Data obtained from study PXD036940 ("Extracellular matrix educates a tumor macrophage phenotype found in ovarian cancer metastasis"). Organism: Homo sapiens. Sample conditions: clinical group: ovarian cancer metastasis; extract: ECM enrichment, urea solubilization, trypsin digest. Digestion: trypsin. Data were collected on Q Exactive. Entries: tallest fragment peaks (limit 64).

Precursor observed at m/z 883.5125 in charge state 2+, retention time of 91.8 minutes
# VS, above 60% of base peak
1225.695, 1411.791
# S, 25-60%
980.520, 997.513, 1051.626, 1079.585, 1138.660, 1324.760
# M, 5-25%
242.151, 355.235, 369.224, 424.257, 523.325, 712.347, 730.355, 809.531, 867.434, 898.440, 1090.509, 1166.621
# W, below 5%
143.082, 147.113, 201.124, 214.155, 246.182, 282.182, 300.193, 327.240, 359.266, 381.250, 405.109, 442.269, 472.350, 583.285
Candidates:
1) (+43.01)-VVLSVSSGGQHTVLLVK - 85%
Molecular formula: C78H136N22O24; Monoisotopic mass: 1765.0098 Da; Source protein: Regulator of chromosome condensation (RCC1, P18754); Measured neutral mass: 1765.010 Da; Order not fixed by the main ion series: G8-Q10, H11-V13
Identified fragments: 147.113 (y1), 246.182 (y2), 359.266 (y3), 472.350 (y4), 809.531 (y7), 1051.626 (y10), 1138.660 (y11), 1225.695 (y12), 1324.760 (y13), 1411.791 (y14), 143.082 (b1), 242.151 (b2), 355.235 (b3), 442.269 (b4), 424.257 (b4-H2O), 523.325 (b5-H2O), 214.155 (a2), 327.240 (a3), 201.124 (internal LS), 282.182 (internal VLS-H2O), 300.193 (internal VLS)